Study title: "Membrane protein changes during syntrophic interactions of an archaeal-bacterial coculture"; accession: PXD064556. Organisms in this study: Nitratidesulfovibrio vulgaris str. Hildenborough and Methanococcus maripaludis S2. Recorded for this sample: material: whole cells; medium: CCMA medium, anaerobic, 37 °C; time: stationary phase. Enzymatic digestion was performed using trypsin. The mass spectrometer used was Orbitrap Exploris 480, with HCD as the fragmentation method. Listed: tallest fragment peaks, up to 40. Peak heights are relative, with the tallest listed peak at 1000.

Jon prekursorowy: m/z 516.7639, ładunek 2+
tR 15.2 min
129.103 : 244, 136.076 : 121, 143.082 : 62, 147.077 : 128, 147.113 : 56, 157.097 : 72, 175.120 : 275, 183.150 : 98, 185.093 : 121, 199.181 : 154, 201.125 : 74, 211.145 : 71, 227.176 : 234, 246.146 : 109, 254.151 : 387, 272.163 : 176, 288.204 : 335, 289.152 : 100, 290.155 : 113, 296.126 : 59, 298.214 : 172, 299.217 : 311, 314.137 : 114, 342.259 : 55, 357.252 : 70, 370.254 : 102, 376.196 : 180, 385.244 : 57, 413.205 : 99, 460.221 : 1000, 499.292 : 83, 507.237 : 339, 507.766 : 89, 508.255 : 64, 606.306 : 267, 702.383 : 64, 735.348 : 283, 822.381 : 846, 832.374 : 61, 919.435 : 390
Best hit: IPSEVMGGSR
Match confidence: 99%
Molecular formula: C42H73N13O15S
Theoretical neutral mass: 1031.5070 Da
Share of listed intensity explained: 55%
Bonds covered: 7 of 9
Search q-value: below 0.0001
Protein: Conserved hypothetical archaeal protein (MMP1052, Q6LYD9)
Position in protein: 162-171
Order not shown by the fragments: G7-S9
Peaks accounted for:
* 460.221 = y(9)²⁺
* 822.381 = y(8)
* 919.435 = y(9)
* 507.237 = y(5)
* 735.348 = y(7)
* 175.120 = y(1)
* 606.306 = y(6)
* 376.196 = y(4)
* 185.093 = int PS
* 314.137 = int PSE
* 413.205 = int PSEV
* 183.150 = a(2)
* 157.097 = int PS-CO
* 211.145 = b(2)
* 296.126 = int PSE-H2O